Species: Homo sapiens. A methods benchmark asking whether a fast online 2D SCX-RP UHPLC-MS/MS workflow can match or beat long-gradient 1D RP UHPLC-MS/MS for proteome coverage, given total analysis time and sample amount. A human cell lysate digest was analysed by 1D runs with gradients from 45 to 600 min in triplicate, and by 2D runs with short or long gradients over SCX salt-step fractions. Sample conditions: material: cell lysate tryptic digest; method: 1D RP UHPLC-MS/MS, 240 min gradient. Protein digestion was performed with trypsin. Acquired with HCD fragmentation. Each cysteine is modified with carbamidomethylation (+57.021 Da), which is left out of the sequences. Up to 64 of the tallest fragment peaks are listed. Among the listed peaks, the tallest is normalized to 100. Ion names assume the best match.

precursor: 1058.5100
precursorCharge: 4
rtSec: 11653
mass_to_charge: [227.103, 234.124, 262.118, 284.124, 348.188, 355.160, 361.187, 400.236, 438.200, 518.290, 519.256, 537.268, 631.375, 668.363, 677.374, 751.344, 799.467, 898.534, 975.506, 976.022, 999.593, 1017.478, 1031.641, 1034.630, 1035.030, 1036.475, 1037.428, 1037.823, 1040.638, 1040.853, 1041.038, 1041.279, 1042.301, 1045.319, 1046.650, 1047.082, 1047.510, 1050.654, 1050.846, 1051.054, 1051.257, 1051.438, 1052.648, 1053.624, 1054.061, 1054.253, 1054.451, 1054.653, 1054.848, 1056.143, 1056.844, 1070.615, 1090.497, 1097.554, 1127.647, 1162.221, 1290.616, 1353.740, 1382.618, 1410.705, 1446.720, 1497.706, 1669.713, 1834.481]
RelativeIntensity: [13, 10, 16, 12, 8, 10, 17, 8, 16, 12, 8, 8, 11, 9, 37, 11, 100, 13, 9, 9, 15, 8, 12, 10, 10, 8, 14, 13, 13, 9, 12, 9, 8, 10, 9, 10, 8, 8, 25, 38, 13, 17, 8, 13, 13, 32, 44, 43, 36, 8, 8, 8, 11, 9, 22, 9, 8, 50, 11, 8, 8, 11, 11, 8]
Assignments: 348.19 y3 +SNK; 518.29 y5 +GL; 631.38 y6 +L; 799.47 y8 +PA; 400.24 y8(2+); 898.53 y9 +V; 999.59 y10 +T; 1070.62 y11 +A; 1127.65 y12 +G; 1353.74 y14 +PE; 677.37 y14(2+); 1290.62 y36(3+); 262.12 b2 +NF; 361.19 b3 +V; 751.34 b6 +ENF; 1382.62 b24(2+); 668.36 y14-H2O(2+); 234.12 a2; 284.12 internal PEG; 355.16 internal PEGA
Call: NFVENFCAITGQSLNHVLCNQDSDLPEGATVPALGLSNK picked at isotope +1 [45%]; else NFVENFCAITGQSLN[Deamidated]HVLCNQDSDLPEGATVPALGLSNK [10%]; else NFVENFCAITGQSLNHVLCN[Deamidated]QDSDLPEGATVPALGLSNK [10%]; else NFVENFCAITGQ[Deamidated]SLNHVLCNQDSDLPEGATVPALGLSNK [10%]